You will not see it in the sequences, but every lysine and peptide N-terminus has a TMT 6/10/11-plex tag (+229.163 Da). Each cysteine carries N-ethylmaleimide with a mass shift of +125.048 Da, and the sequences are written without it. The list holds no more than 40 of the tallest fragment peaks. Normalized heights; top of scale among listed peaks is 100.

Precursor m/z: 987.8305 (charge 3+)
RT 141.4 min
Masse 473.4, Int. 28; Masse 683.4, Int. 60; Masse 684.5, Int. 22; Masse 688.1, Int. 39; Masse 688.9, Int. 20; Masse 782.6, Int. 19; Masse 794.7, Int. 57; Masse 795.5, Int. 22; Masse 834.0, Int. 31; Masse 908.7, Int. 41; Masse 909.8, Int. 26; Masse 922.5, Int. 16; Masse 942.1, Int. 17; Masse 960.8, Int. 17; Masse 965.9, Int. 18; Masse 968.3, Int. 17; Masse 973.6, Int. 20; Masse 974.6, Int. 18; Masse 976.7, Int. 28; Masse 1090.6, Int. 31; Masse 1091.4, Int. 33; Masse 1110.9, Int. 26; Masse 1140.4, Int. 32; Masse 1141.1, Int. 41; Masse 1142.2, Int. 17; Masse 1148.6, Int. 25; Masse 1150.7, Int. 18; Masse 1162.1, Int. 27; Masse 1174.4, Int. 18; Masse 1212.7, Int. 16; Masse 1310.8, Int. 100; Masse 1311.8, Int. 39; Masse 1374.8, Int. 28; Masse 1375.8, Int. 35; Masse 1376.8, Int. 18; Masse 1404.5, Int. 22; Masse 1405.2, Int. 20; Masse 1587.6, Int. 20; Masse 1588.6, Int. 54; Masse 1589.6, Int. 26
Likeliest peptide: ECMCEVEGQVPCPGLVPLPK - strong, 90%
Monoisotopic mass: 2960.4562 Da | Precursor mass error: +4.6 ppm | Matched intensity: 33% | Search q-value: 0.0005 | Residues the ladder does not order: E1-V6, E7-V10, P11-L15, P17-L18, P19-K20
Peak annotations:
y2 473.4
y4 683.4
y5 782.6
y10 1374.8
y10^2 688.1
b6 1174.4
b10 1587.6
b10^2 794.7
b15^2 1090.6
b16^2 1140.4
b11-H2O^2 834.0
y4+i 684.5

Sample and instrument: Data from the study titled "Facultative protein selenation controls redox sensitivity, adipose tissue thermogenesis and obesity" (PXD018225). Material from Mus musculus was analysed. The enzyme used for digestion was trypsin. Instrument: LTQ Orbitrap Velos (fragmentation by CID). Low-resolution MS/MS; allow 0.5 m/z on fragment masses.